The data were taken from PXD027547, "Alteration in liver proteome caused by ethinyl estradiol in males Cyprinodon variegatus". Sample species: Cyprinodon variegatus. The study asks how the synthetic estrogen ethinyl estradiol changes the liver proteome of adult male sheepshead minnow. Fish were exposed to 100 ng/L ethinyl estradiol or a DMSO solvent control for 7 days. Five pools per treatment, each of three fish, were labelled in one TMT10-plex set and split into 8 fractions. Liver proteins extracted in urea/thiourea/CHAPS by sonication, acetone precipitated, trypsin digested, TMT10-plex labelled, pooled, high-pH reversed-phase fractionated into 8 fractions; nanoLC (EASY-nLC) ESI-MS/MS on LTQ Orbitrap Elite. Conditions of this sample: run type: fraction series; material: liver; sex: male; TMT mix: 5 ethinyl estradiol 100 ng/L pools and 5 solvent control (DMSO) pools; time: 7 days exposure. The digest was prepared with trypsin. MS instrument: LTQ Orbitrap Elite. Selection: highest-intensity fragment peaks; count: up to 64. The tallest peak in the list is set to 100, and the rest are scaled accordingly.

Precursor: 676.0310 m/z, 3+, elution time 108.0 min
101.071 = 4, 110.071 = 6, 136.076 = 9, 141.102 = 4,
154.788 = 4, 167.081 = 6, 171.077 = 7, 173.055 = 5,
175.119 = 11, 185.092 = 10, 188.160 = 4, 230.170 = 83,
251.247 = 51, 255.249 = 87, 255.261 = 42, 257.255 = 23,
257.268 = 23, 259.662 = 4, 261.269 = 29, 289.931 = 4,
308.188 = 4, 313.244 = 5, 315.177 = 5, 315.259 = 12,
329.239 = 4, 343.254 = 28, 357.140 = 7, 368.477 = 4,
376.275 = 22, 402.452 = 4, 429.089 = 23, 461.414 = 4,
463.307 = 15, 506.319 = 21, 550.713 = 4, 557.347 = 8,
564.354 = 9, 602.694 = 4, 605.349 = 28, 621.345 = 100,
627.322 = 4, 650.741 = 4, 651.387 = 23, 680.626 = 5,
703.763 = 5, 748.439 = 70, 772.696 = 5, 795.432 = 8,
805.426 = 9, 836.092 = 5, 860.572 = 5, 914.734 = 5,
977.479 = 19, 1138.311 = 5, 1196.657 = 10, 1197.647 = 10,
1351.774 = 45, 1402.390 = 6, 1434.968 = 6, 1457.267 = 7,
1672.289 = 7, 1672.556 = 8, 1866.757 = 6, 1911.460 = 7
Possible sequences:
1) (+229.16)-IYDPSGDSTIPSTSK(+229.16), 0.99
PTMs: a TMT 6/10/11-plex tag on the N-terminus and a TMT 6/10/11-plex tag on K15 | Chemical formula: C83[13C]8H146N18[15N]2O31 | Theoretical neutral mass: 2025.0672 Da | Share of listed intensity explained: 42% | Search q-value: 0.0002 | From protein: Nucleolar protein 58 (A0A3Q2CV37) | Species: Cyprinodon variegatus | Measured neutral mass: 2025.071 Da
Peak annotations: b3 (621.345), whole tag (230.170), y5 (748.439), b1 (343.254), y4 (651.387), y1 (376.275), b2 (506.319), b7 (977.479), y2 (463.307), a1 (315.259), immonium Y (136.076), y3 (564.354), b5 (805.426), int. DPSG (357.140)